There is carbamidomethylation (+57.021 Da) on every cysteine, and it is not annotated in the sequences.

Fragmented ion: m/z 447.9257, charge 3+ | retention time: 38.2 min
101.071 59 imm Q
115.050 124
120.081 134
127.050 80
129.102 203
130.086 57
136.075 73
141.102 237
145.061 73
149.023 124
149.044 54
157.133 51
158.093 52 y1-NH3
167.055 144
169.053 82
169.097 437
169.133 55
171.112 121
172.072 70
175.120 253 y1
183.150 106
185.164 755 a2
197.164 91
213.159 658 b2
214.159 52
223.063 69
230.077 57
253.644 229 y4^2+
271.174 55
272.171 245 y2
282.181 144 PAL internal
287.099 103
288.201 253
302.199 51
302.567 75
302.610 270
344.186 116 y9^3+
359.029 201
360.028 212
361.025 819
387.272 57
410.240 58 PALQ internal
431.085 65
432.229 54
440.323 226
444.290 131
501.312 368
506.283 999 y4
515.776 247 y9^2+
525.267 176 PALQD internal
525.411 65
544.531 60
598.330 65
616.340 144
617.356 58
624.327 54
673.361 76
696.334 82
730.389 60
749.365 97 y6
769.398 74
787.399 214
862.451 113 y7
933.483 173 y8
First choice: LVVPALQDPHPR
ID confidence: almost certain
Modified residues: none; Molecular formula: C61H100N18O16; Theoretical neutral mass: 1340.7565 Da; Error: -0.9 ppm; Explained intensity: 41%; Cleavages seen: 8 of 11; Species: Aspergillus brasiliensis

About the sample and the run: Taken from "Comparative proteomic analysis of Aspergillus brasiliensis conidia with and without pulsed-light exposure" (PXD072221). Taxon: Aspergillus brasiliensis CBS 101740. Shotgun proteomics compared Aspergillus brasiliensis conidia exposed to a high-fluence pulsed-light treatment (xenon lamp) with untreated conidia, to assess molecular alterations such as oxidative damage. Four biological replicates per condition, label-free. Sample conditions: strain: CBS 101740; material: conidia; treatment: untreated control; dose: 0 J/cm2. Proteins were cut into peptides with trypsin. Which instrument? Q Exactive HF.